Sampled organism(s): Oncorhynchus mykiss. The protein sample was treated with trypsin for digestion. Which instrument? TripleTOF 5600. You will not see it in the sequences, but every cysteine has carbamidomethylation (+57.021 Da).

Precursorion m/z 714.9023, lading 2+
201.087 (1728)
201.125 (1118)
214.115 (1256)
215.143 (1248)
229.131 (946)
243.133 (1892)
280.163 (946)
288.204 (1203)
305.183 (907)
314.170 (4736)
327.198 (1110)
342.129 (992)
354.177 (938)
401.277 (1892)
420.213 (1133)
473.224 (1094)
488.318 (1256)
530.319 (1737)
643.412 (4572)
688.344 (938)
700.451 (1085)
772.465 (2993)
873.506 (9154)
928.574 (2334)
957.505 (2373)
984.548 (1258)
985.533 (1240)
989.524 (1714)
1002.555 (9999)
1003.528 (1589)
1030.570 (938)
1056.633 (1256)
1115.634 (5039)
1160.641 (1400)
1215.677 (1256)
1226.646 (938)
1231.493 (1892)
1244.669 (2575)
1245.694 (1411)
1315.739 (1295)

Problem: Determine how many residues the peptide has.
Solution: Its length is 12 residues.

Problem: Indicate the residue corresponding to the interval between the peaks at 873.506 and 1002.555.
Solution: Spacing 129.049 -> glutamate (E), residue mass 129.043.

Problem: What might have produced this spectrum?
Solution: {"LAELETEIELLR": "99%"}

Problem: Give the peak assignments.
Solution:
288.204 y2
530.319 y4
643.412 y5
772.465 y6
873.506 y7
1002.555 y8
1115.634 y9
1244.669 y10
314.170 b3
984.548 y8-H2O
985.533 y8-NH3
1226.646 y10-H2O
201.087 internal AE
243.133 internal EL
473.224 internal ELET

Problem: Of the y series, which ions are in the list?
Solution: y2, y4, y5, y6, y7, y8, y9 and y10.

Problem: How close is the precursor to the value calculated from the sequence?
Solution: By calculation the m/z is 714.9009, which means an error of +2.0 ppm.